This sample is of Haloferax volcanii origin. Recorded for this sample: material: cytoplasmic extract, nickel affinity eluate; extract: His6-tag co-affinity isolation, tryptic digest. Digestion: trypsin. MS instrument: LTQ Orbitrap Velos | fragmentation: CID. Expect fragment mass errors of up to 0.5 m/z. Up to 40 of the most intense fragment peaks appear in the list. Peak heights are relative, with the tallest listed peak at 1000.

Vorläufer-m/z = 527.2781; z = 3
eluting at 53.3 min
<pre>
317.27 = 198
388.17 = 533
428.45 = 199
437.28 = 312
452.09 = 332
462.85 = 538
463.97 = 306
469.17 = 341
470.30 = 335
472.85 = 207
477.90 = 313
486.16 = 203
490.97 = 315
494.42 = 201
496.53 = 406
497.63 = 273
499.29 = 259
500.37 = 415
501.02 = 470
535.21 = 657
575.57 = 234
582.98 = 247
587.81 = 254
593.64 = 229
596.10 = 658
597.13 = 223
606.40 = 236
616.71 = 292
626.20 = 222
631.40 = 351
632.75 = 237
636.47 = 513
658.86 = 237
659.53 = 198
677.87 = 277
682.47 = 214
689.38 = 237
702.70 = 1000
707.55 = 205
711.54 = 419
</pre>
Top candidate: GTSSERIAAATFAAAR
P(correct): 90%
Not ruled out: none
Chemical formula: C66H110N22O23 | Calculated monoisotopic mass: 1578.8114 Da | Mass error: +0.7 ppm | Explained intensity: 27% | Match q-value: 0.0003 | Precursor neutral mass: 1578.812 Da
Assigned peaks: y3+ (317.27), y4+ (388.17), b9++ (437.28), b10++ or y10-H2O++ (472.85), y5+ (535.21), b13++ (632.75), y6+ (636.47), b14-H2O++ or y13-H2O++ (658.86), y7-H2O+ (689.38), y14++ (711.54)